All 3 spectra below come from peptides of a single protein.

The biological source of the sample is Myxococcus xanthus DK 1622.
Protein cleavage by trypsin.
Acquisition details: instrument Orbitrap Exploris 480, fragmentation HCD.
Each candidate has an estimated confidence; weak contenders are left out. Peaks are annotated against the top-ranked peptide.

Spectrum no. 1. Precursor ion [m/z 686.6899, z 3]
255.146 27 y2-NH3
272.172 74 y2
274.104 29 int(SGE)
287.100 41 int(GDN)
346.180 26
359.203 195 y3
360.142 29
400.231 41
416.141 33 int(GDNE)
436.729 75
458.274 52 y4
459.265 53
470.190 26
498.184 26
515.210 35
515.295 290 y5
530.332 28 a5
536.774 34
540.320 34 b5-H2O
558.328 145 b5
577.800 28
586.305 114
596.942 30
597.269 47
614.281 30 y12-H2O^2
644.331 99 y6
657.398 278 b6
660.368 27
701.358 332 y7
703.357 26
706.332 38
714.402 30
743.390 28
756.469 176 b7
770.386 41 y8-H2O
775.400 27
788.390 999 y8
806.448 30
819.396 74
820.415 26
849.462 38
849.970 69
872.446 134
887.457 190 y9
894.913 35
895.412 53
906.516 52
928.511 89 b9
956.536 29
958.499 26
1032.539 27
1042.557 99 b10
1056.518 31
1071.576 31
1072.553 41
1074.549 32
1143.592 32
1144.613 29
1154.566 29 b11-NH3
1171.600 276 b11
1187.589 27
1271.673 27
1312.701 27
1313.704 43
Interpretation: VPFTLVVGDNEVSGEGVSPR
Match confidence: 99%
Alternative assignments: -

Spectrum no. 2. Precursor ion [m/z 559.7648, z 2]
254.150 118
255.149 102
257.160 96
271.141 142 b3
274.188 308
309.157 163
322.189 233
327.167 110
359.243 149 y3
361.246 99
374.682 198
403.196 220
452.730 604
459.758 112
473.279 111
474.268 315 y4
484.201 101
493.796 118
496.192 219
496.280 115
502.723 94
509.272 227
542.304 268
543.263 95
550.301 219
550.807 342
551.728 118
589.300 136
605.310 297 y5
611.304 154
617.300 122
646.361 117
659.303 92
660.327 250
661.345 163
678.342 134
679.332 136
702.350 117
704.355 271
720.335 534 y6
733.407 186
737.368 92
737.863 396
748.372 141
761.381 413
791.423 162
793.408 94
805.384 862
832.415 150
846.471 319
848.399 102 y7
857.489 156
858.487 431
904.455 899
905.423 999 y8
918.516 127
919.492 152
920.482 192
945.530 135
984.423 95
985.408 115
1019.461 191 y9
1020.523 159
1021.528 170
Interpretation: VNGQDMDLAR
Match confidence: 99%
Alternative assignments: -

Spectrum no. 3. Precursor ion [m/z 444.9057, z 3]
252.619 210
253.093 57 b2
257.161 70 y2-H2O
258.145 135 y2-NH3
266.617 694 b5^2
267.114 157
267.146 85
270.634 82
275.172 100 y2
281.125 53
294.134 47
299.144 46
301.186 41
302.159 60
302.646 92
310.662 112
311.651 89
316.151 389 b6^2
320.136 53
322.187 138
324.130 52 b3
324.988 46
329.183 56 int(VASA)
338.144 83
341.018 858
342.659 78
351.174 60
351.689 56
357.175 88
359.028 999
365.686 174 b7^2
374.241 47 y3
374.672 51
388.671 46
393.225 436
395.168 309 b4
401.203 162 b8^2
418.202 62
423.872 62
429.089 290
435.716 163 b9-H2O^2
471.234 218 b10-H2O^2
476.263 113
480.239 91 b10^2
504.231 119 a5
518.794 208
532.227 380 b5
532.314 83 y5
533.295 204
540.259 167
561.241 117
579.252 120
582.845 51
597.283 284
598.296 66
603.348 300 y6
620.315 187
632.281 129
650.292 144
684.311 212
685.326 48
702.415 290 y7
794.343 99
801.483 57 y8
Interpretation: HDAAHVVASAVQK
Match confidence: 99%
Alternative assignments: -
Apparently also in the isolation window: AEHGPSASGM[+15.9949]AFR/3 at m/z 445.20, with y2 = 322.187, b3 = 338.144, y3 = 393.225, y4 = 540.259, b6 = 579.252, y5 = 597.283, b7 = 650.292, y6 = 684.311, b9 = 794.343

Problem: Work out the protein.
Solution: Threonine--tRNA ligase (thrS, Q1D6E3).

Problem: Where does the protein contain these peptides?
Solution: VNGQDMDLAR (44-53), HDAAHVVASAVQK (77-89), VPFTLVVGDNEVSGEGVSPR (597-616).

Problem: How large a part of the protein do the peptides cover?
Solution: 43 of the 642 residues, or 7%.